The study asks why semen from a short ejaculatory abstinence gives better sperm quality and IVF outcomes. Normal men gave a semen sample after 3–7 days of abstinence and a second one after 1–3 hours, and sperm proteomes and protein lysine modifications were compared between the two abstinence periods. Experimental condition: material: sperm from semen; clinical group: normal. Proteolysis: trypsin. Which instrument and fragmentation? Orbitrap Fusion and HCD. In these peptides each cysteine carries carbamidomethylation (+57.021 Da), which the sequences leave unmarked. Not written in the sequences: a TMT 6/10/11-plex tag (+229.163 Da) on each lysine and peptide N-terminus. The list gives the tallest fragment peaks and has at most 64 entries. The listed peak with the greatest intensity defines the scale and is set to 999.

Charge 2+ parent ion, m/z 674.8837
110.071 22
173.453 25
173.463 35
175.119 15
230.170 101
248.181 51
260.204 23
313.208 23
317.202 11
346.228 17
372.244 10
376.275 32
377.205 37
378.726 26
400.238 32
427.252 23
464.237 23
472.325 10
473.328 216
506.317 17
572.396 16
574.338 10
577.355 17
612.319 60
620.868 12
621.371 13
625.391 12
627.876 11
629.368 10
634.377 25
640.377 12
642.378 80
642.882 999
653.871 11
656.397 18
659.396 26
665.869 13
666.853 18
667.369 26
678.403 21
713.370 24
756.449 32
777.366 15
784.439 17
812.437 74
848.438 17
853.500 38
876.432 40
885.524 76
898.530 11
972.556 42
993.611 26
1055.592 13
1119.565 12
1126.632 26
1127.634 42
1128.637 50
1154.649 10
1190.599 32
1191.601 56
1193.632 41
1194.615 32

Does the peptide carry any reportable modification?
Yes, it has oxidation on M1.

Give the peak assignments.
376.275,y(1) +K
473.328,y(2) +P
572.396,y(3) +V
885.524,y(6) +PDT
972.556,y(7) +S
377.205,b(1) +M[Oxidation]
464.237,b(2) +S
777.366,b(5) +PDT
876.432,b(6) +V
400.238,b(2)-CH4SO
612.319,b(4)-CH4SO
713.370,b(5)-CH4SO
812.437,b(6)-CH4SO
848.438,a(6)
642.882,prec-CH4SO^2+
665.869,prec-H2O^2+
230.170,tag ion

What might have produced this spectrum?
M[Oxidation]SPDTVPK, probability 0.99